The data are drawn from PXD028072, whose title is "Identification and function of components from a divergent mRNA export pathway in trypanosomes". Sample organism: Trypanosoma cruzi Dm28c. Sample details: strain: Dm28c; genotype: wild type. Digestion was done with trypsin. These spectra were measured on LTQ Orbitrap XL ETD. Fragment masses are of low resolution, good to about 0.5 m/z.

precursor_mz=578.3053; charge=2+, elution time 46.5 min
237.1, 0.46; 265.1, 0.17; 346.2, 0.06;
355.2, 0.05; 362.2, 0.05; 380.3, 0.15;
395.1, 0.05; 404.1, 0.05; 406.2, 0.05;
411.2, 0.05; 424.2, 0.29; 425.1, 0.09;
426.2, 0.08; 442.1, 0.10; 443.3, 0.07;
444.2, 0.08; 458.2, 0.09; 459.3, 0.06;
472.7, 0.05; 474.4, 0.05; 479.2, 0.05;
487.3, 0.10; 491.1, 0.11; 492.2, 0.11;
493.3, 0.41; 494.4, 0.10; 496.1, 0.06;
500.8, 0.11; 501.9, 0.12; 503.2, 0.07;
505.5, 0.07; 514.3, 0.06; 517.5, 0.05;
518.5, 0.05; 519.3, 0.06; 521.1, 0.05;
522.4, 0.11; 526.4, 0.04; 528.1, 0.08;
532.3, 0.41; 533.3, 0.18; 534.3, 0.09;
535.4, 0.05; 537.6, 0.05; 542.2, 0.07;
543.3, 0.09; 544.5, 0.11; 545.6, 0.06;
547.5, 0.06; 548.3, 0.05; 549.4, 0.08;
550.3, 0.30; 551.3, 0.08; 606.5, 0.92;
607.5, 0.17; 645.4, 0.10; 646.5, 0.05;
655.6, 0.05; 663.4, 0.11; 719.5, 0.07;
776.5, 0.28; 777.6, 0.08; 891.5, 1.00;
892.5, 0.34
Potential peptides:
  TYDGIIFQAK (high, 99%)
Mods: none; Chemical formula: C54H82N12O16; Calculated monoisotopic mass: 1154.5972 Da; Explained intensity: 64%; Backbone bonds with an ion: 7 of 9; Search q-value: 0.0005; Protein's organism: Trypanosoma cruzi; Measured neutral mass: 1154.596 Da; Order not shown by the fragments: Q8-K10
Annotation:
237.1, 0.46 a(2); 265.1, 0.17 b(2); 346.2, 0.06 y(3);
355.2, 0.05 ?; 362.2, 0.05 b(3)-18; 380.3, 0.15 b(3);
395.1, 0.05 ?; 404.1, 0.05 ?; 406.2, 0.05 ?;
411.2, 0.05 ?; 424.2, 0.29 ?; 425.1, 0.09 ?;
426.2, 0.08 ?; 442.1, 0.10 ?; 443.3, 0.07 ?;
444.2, 0.08 ?; 458.2, 0.09 ?; 459.3, 0.06 ?;
472.7, 0.05 ?; 474.4, 0.05 ?; 479.2, 0.05 ?;
487.3, 0.10 ?; 491.1, 0.11 ?; 492.2, 0.11 ?;
493.3, 0.41 y(4); 494.4, 0.10 y(4) M+1; 496.1, 0.06 ?;
500.8, 0.11 ?; 501.9, 0.12 ?; 503.2, 0.07 ?;
505.5, 0.07 ?; 514.3, 0.06 ?; 517.5, 0.05 ?;
518.5, 0.05 ?; 519.3, 0.06 ?; 521.1, 0.05 ?;
522.4, 0.11 ?; 526.4, 0.04 ?; 528.1, 0.08 y(9)^2;
532.3, 0.41 b(5)-18; 533.3, 0.18 b(5)-18 M+1; 534.3, 0.09 ?;
535.4, 0.05 ?; 537.6, 0.05 ?; 542.2, 0.07 ?;
543.3, 0.09 ?; 544.5, 0.11 ?; 545.6, 0.06 ?;
547.5, 0.06 ?; 548.3, 0.05 ?; 549.4, 0.08 ?;
550.3, 0.30 b(5); 551.3, 0.08 b(5) M+1; 606.5, 0.92 y(5);
607.5, 0.17 y(5) M+1; 645.4, 0.10 b(6)-18; 646.5, 0.05 b(6)-18 M+1;
655.6, 0.05 ?; 663.4, 0.11 b(6); 719.5, 0.07 y(6);
776.5, 0.28 y(7); 777.6, 0.08 y(7) M+1; 891.5, 1.00 y(8);
892.5, 0.34 y(8) M+1